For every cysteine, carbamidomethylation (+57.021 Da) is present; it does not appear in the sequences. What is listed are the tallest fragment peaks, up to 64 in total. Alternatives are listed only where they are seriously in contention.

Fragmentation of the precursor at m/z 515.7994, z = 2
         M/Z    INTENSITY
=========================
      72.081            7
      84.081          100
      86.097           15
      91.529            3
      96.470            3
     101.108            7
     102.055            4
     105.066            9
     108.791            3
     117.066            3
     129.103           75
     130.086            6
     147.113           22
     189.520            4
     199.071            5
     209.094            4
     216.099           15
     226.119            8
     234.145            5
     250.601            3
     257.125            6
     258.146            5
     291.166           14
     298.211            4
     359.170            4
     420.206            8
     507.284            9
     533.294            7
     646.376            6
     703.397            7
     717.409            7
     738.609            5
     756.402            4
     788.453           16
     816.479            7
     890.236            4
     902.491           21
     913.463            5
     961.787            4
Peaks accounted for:
y(1)	147.113
y(2)	234.145
y(3)	291.166
y(4)	420.206
y(5)	533.294
y(6)	646.376
y(7)	717.409
y(8)	788.453
y(9)	902.491
y(1)-H2O	129.103
y(1)-NH3	130.086
y(5)-H2O 2+	258.146
b(2)-NH3	226.119
a(1)	101.108
p-NH3 2+	507.284
int(NAA)	257.125
int(AII)	298.211
imm K-NH3	84.081
imm L/I	86.097
imm E	102.055
First choice: KNAAIIEGSK
Match confidence: very high, 99%
Mods: none | Theoretical neutral mass: 1029.5819 Da | Precursor error: +2.3 ppm | Bonds covered: 9 of 9 | Source protein: Phosphoribosylamine--glycine ligase (purD, B0MGP7) | Neutral mass: 1029.584 Da

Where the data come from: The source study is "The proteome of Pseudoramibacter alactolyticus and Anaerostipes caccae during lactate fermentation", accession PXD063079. The study covers Anaerostipes caccae and Pseudoramibacter alactolyticus. Experimental condition: material: cells; time: mid-exponential phase. Digestion of the proteins employed trypsin. Fragmentation: HCD; instrument: Q Exactive.